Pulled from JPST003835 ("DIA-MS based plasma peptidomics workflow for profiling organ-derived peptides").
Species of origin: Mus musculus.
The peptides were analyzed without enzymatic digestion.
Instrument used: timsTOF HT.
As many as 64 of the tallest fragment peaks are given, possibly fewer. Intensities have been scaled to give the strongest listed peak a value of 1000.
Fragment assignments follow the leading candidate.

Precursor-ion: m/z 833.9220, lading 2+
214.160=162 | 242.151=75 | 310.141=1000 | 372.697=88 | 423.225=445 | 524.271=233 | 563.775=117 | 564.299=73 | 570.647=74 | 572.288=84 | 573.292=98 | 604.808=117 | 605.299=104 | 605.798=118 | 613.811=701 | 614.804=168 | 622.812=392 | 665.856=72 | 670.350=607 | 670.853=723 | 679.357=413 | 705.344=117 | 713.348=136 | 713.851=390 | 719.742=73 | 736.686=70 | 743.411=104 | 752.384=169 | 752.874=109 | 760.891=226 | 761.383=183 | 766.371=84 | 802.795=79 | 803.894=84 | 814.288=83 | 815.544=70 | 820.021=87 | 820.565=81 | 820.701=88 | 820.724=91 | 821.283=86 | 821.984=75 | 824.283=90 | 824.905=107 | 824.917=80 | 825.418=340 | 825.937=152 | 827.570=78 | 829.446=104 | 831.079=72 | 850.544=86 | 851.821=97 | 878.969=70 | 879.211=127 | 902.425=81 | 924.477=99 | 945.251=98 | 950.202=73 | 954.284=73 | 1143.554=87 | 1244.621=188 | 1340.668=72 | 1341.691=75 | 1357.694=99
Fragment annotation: y(2) +YQ 310.141 | y(3) +L 423.225 | y(4) +T 524.271 | y(6) +DL 752.384 | y(12) 2+ 713.348 | b(2) +QL 242.151 | b(6) 743.411 | b(10) 1143.554 | b(10) 2+ 572.288 | b(11) +T 1244.621 | b(11) 2+ 622.812 | b(12) +L 1357.694 | b(12) 2+ 679.357 | b(13) 2+ +Y 760.891 | y(13)-NH3 2+ 761.383 | b(10)-NH3 2+ 563.775 | b(11)-H2O 2+ 613.811 | b(12)-NH3 1340.668 | b(12)-H2O 2+ 670.350 | parent-H2O 2+ 824.917 | parent-NH3 2+ 825.418 | b(12)-H2O 2+ M+1 670.853
Shortlist:
1. QLPKFEDGDLTLYQ, 0.99
Mods: none; Elemental formula: C76H115N17O25; Theoretical neutral mass: 1665.8250 Da; Backbone bonds with an ion: 7 of 13